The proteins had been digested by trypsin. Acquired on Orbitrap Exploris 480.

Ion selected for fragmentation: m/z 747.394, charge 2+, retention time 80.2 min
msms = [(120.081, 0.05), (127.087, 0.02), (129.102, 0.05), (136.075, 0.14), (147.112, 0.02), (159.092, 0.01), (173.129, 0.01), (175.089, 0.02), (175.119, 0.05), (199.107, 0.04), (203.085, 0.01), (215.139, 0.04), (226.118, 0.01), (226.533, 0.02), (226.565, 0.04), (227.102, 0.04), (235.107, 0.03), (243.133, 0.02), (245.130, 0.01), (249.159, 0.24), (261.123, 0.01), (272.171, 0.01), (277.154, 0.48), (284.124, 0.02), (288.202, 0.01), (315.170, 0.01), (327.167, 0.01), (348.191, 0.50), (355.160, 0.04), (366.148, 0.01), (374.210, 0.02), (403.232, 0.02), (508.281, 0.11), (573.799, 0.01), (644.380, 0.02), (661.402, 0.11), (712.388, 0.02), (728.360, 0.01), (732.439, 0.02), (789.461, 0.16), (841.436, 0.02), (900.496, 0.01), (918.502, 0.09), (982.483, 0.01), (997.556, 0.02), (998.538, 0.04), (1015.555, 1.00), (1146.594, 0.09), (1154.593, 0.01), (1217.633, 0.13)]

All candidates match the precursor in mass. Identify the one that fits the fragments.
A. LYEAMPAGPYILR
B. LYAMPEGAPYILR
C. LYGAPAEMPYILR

Choose B, LYAMPEGAPYILR.

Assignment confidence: almost certain
Peaks accounted for: 136.075 -> imm(Y), 175.089 -> int(AM-CO), 175.119 -> y1, 199.107 -> int(PE-CO), 203.085 -> int(AM), 226.118 -> int(GAP), 227.102 -> int(PE), 235.107 -> int(YA), 249.159 -> a2, 261.123 -> int(PY), 277.154 -> b2, 284.124 -> int(PEG), 288.202 -> y2, 348.191 -> b3, 355.160 -> int(PEGA), 366.148 -> int(YAM), 508.281 -> y9++, 573.799 -> y10++, 644.380 -> y5-NH3, 661.402 -> y5, 732.439 -> y6, 789.461 -> y7, 900.496 -> y8-H2O, 918.502 -> y8, 1015.555 -> y9, 1146.594 -> y10, 1217.633 -> y11